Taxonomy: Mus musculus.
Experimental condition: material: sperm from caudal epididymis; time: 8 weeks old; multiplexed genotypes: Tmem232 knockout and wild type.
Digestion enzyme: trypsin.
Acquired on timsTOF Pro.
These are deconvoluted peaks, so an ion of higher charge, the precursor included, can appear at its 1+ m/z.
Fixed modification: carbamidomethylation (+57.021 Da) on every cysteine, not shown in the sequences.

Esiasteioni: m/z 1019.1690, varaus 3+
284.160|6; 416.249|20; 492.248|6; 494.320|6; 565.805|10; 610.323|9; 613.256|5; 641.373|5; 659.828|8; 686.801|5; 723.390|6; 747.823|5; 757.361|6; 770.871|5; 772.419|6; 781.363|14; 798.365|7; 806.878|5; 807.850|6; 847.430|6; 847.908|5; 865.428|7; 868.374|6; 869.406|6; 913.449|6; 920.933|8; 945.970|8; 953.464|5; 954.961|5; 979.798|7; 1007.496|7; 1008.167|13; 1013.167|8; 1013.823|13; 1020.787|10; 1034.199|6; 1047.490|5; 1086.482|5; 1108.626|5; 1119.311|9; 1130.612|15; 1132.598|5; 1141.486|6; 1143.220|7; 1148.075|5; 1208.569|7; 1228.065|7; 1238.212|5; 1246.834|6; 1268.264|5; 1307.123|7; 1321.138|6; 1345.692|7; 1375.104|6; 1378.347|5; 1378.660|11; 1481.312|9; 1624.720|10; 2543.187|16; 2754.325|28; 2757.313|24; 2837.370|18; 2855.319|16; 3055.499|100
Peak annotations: 416.25 y4 | 1130.61 y12 | 565.81 y12^2 | 1345.69 y14 +QS | 772.42 y16^2 +VV | 1208.57 y24^2 | 2754.33 y27 +PLQ | 2837.37 y28-18 | 284.16 b3-18 | 1013.17 precursor-18^3
Rank 1: LSTPLQTNCTASESVVQSPSVATTASPATK plus a sodium ion in place of a proton (+21.982 Da), site not determined
Confidence: 40%
Precursor neutral mass: 3054.485 Da